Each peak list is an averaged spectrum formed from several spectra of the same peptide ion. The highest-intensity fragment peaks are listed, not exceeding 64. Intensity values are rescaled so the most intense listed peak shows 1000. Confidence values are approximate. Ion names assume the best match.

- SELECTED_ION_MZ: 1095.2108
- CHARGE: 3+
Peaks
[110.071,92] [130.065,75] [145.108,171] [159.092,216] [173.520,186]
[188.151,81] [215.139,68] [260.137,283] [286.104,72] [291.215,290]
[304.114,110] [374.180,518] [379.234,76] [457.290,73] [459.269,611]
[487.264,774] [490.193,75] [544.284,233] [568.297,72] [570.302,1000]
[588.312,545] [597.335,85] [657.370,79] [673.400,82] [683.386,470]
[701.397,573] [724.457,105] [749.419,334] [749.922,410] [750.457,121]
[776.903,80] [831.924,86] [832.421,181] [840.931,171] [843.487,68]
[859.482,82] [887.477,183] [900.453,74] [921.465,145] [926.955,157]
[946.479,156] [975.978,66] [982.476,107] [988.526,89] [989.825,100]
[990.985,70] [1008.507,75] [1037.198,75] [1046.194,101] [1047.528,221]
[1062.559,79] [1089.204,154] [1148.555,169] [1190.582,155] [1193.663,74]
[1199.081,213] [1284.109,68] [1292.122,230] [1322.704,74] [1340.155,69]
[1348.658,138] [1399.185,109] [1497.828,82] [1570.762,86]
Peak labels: y7 921.47 | y8 +K[iTRAQ4plex] 1193.66 | y8^2 597.34 | y9 +E 1322.70 | y11^2 +TE 776.90 | y12^2 +Q 840.93 | y14^2 +GD 926.96 | y15^2 +Q 990.99 | y16^2 +L 1047.53 | y18^2 +SD 1148.56 | y19^2 +T 1199.08 | y20^2 +W 1292.12 | y21^2 +L 1348.66 | y22^2 +T 1399.19 | b1 +[iTRAQ4plex]-D 260.14 | b2 +N 374.18 | b3 +L 487.26 | b4 +T 588.31 | b5 +L 701.40 | b6 +W 887.48 | b7 +T 988.53 | b9 +SD 1190.58 | y12-18^2 831.92 | y12-17^2 832.42 | y15-17^2 982.48 | y21-17^2 1340.16 | b4-18 570.30 | b5-18 683.39 | a3 459.27 | a5 673.40 | a6 859.48 | parent-18^3 1089.20 | LT internal 215.14 | TSD-18 internal 286.10 | TSD internal 304.11 | WTSD internal 490.19 | imm W 159.09 | whole tag 145.11
Possible peptides:
1. [iTRAQ4plex]-DNLTLWTSDLQGDQTEEK[iTRAQ4plex]SK[iTRAQ4plex]DEGLE	high
Mods: an iTRAQ 4-plex tag on the N-terminus, an iTRAQ 4-plex tag on K18 and an iTRAQ 4-plex tag on K20 | Share of listed intensity explained: 73% | From protein: 14-3-3 protein I (14-3-3I, C0H4V6) | Organism: Plasmodium falciparum | Residues the ladder does not order: S8-D9, G12-D13, T15-E16, S19-E25

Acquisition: The specimen is from Plasmodium falciparum. The method of fragmentation was HCD.